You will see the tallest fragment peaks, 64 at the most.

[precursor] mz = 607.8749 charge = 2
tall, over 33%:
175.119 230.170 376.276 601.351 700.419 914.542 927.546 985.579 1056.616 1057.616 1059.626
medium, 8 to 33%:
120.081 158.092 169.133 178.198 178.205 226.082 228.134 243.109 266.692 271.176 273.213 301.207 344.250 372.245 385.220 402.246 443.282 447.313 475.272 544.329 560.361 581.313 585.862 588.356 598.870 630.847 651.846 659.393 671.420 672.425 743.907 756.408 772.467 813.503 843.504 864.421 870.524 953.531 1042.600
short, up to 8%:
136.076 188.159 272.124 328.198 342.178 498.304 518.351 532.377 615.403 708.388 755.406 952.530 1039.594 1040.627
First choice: (tmt)-AAATGVIGGIR
Reliability: confident, 99%
Competing matches: none close
Precursor error: +0.6 ppm | Intensity explained: 47% | Bond coverage: 10 of 10 | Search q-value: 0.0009 | Protein match: Serine protease inhibitor A3K (Serpina3k, P07759) | Position in protein: 373-383 | Protein's organism: Mus musculus | Neutral mass: 1213.735 Da | Termini: one end was not made by the enzyme
Explained peaks: 158.092 = y1-NH3, 175.119 = y1, 228.134 = IGG internal, 230.170 = intact tag, 271.176 = y2-NH3, 273.213 = a1, 301.207 = b1, 328.198 = y3-NH3, 344.250 = a2, 372.245 = b2, 385.220 = y4-NH3, 402.246 = y4, 443.282 = b3, 498.304 = y5-NH3, 544.329 = b4, 598.870 = parent-H2O 2+, 601.351 = b5, 671.420 = y7, 672.425 = a6, 700.419 = b6, 772.467 = y8, 813.503 = b7, 843.504 = y9, 870.524 = b8, 914.542 = y10, 927.546 = b9, 1040.627 = b10

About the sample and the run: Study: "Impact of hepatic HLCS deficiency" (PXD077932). This sample is of Mus musculus origin. Experimental condition: run type: fraction series; material: liver; genotype: Hlcs floxed; time: 24 h fasted; tmt mix: eGFP-injected control and iCre-injected Hlcs liver knockout; fraction: 3. Protease: trypsin. Fragmentation: HCD; instrument: Orbitrap Fusion Lumos.